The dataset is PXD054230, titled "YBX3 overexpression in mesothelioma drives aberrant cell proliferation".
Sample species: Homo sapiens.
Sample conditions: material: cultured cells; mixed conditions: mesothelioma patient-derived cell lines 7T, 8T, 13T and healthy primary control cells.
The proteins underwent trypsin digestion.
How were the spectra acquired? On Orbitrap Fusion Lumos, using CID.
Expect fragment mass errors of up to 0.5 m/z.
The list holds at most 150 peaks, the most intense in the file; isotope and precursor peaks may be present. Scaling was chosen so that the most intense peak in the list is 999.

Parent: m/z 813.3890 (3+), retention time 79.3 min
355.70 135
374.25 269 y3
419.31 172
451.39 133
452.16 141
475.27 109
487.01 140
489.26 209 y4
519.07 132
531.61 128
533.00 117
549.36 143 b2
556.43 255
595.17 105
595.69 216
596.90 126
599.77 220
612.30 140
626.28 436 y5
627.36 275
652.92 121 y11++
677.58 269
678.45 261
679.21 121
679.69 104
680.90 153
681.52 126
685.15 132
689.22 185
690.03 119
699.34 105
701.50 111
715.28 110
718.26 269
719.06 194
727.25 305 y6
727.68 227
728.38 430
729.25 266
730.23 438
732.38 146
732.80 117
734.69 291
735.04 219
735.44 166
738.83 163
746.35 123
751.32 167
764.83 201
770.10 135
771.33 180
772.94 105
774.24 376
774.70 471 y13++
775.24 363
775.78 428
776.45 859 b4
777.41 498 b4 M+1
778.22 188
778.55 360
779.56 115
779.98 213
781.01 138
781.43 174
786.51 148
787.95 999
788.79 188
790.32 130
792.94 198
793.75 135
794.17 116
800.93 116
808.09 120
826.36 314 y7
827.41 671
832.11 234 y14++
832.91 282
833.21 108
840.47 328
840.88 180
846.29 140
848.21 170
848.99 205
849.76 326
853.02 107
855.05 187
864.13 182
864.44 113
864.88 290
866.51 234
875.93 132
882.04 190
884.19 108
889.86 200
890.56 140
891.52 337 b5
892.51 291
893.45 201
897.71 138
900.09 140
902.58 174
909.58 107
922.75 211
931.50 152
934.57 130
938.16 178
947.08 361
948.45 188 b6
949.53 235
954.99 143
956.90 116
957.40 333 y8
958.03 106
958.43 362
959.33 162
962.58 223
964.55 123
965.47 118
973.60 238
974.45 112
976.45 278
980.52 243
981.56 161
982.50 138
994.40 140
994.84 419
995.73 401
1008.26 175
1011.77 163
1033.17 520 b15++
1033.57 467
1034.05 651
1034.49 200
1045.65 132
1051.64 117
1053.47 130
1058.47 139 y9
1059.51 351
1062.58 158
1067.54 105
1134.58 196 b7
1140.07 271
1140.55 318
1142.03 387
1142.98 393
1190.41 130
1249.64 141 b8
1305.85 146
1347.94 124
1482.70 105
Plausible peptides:
1. [TMTpro]-IMQVN[Deamidated]GWDMTMVTHDQAR (75%)